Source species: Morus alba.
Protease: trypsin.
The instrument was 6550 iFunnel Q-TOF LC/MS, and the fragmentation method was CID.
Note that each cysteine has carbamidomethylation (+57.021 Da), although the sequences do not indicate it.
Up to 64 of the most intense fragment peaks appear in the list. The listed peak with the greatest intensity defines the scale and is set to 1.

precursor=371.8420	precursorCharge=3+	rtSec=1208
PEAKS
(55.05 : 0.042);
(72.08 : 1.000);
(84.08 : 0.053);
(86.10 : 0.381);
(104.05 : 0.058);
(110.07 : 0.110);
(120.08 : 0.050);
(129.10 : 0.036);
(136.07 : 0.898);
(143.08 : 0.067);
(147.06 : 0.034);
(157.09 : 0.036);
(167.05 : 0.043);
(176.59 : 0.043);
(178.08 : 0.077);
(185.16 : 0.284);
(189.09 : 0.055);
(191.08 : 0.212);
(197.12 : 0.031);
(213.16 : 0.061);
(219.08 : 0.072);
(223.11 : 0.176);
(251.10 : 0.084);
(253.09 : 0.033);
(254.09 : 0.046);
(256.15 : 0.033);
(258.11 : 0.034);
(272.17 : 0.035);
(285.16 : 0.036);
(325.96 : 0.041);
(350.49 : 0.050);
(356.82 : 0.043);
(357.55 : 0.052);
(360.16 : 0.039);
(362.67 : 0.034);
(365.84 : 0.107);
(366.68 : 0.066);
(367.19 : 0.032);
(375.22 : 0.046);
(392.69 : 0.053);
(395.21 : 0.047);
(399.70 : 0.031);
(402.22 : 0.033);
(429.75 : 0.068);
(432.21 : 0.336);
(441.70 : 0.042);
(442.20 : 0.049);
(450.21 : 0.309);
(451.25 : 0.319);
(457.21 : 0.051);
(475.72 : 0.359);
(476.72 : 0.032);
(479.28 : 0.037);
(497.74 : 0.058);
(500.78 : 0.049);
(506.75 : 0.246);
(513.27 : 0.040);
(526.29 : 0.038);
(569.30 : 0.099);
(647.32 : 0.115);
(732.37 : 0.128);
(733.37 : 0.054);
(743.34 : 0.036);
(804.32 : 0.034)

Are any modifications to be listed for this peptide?
No modifications to list.

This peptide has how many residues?
9 amino acid residues.

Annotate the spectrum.
375.22 -> y3, 569.30 -> y5, 285.16 -> y5++, 732.37 -> y6, 366.68 -> y6++, 432.21 -> y7++, 475.72 -> y8++, 251.10 -> b2, 129.10 -> y1-H2O, 223.11 -> a2, 365.84 -> prec-H2O+++, 191.08 -> internal SM-CO, 219.08 -> internal SM, 457.21 -> internal YGHV, 72.08 -> Imm-V, 110.07 -> Imm-H, 136.07 -> Imm-Y

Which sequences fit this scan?
YSMYGHVEK 0.90

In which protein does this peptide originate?
NAD(P)H dehydrogenase (quinone) (L484_002936, W9SHP8, Morus notabilis), residues 10 to 18.

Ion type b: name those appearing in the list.
b2.